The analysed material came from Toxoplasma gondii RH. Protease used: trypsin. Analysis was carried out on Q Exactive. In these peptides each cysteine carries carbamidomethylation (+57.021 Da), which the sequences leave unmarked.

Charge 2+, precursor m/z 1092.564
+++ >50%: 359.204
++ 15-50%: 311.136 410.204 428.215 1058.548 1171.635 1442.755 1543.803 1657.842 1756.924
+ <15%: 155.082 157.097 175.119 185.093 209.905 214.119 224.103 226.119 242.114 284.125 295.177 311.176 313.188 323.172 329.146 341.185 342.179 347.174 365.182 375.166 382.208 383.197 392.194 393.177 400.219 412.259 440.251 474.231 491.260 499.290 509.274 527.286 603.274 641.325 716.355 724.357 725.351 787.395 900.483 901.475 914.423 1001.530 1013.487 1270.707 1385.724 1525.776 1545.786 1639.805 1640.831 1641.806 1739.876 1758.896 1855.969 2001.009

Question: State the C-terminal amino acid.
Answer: Arginine (R).

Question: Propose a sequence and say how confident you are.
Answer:
- SPGSVVNTGDVLGTLALEDPSR: 0.99

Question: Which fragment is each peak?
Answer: 175.119 y1+, 359.204 y3+, 474.231 y4+, 603.274 y5+, 716.355 y6+, 787.395 y7+, 900.483 y8+, 1001.530 y9+, 1058.548 y10+, 1171.635 y11+, 1270.707 y12+, 1385.724 y13+, 1442.755 y14+, 1543.803 y15+, 1657.842 y16+, 1756.924 y17+, 1855.969 y18+, 185.093 b2+, 242.114 b3+, 329.146 b4+, 428.215 b5+, 527.286 b6+, 641.325 b7+, 914.423 b10+, 1013.487 b11+, 342.179 y3-NH3+, 1525.776 y15-H2O+, 1640.831 y16-NH3+, 1739.876 y17-NH3+, 224.103 b3-H2O+, 311.136 b4-H2O+, 410.204 b5-H2O+, 509.274 b6-H2O+, 724.357 b8-H2O+, 725.351 b8-NH3+, 157.097 a2+, 214.119 a3+, 400.219 a5+, 499.290 a6+, 155.082 internal PG, 313.188 internal VVN, 341.185 internal PGSV, 440.251 internal PGSVV